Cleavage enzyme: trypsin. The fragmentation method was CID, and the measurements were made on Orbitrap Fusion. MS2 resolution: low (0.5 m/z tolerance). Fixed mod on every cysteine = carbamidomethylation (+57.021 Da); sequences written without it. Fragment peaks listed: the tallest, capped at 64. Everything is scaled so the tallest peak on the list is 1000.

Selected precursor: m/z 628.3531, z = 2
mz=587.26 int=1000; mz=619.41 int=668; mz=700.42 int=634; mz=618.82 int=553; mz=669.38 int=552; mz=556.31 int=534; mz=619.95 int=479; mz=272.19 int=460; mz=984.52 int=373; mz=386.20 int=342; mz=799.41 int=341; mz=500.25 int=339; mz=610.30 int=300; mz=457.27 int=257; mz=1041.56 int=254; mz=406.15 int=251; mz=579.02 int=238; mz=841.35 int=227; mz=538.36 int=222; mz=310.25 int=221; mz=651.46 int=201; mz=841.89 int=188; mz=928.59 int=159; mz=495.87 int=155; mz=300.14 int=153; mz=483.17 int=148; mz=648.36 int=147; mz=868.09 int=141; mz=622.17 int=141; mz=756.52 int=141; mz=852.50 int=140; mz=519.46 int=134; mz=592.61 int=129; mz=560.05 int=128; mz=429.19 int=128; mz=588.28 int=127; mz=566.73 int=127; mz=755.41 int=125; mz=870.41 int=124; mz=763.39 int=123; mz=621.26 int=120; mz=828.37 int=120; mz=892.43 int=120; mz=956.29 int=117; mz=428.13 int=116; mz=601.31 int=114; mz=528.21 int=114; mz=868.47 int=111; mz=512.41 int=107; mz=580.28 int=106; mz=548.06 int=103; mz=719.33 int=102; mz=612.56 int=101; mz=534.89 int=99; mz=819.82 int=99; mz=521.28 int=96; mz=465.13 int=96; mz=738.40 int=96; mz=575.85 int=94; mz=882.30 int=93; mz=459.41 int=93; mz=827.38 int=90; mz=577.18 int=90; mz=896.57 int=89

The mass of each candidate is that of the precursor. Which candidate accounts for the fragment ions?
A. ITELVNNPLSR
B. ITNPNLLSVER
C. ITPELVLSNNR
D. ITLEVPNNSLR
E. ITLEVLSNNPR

Choice E (ITLEVLSNNPR).

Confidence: 0.99
Assignments:
272.19 y2
300.14 a3
310.25 b3-H2O
386.20 y3
429.19 a4
457.27 b4
500.25 y4
521.28 y9 2+
538.36 b5-H2O
556.31 b5
587.26 y5
588.28 y5 isotope
619.41 prec-H2O 2+
651.46 b6-H2O
669.38 b6
700.42 y6
738.40 b7-H2O
756.52 b7
799.41 y7
852.50 b8-H2O
870.41 b8
928.59 y8
984.52 b9
1041.56 y9